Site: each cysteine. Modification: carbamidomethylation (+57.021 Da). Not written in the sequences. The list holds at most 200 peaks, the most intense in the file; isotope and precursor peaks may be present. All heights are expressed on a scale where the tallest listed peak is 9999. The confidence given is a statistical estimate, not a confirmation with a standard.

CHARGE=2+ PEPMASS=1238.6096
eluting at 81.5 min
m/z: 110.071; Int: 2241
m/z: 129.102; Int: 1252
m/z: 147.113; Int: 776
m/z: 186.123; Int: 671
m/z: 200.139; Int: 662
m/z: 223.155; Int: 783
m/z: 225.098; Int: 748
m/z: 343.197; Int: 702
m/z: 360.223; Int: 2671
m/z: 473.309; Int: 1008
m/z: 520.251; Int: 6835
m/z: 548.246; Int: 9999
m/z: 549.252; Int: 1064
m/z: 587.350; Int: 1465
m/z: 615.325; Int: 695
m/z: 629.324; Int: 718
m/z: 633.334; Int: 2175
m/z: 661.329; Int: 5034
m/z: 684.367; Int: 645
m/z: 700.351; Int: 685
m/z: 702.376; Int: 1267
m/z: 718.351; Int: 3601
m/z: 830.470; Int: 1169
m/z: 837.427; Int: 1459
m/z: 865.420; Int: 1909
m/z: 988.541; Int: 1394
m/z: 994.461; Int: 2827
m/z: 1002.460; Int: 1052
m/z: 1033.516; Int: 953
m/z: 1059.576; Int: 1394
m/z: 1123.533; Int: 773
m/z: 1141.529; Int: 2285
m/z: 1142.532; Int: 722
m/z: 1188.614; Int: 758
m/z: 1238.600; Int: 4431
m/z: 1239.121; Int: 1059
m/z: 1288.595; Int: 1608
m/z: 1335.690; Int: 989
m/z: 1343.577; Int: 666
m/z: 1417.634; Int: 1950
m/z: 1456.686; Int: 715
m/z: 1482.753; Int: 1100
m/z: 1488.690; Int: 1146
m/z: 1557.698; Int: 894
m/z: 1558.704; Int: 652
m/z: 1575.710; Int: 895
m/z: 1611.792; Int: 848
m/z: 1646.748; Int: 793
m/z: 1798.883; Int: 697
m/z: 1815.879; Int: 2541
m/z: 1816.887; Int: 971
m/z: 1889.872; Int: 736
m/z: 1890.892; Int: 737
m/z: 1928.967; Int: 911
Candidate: (pyro)-QLADHLGFEFFEASAKDNINVK
Reliability: very high
Mods: cyclisation to pyroglutamate on the N-terminus
Formula: C113H166N28O35
Monoisotopic mass: 2475.2070 Da
Bond coverage: 17 of 21
Protein's organism: Homo sapiens
Observed mass: 2475.205 Da
Order not fixed by the main ion series: Q1-D4, N20-V21
Ions assigned: 548.246 [b5]; 520.251 [a5]; 661.329 [b6]; 1238.600 [precursor 2+]; 718.351 [b7]; 994.461 [b9]; 360.223 [y3]; 1815.879 [y16]; 1141.529 [b10]; 110.071 [immonium H]; 633.334 [a6]; 1417.634 [b12]; 865.420 [b8]; 1288.595 [b11]; 587.350 [y5]; 837.427 [a8]; 988.541 [y9]; 1059.576 [y10]; 702.376 [y6]; 129.102 [y1-H2O]; 830.470 [y7]; 1488.690 [b13]; 1482.753 [y13]; 549.252 [b5 M+1]; 1002.460 [b18 2+]; 473.309 [y4]; 1335.690 [y12]; 1816.887 [y16 M+1]; 1033.516 [y18 2+]; 1928.967 [y17]; 1575.710 [b14]; 1557.698 [b14-H2O]; 1611.792 [y14]; 1646.748 [b15]; 147.113 [y1]; 1188.614 [y11]; 1890.892 [b17 M+1]; 1889.872 [b17]; 1142.532 [b10 M+1]; 343.197 [y3-NH3]; 200.139 [internal-AK]; 1558.704 [b14-H2O M+1]; 684.367 [y6-H2O]

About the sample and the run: Organism(s): Homo sapiens. enzyme=trypsin. Fragmentation by HCD.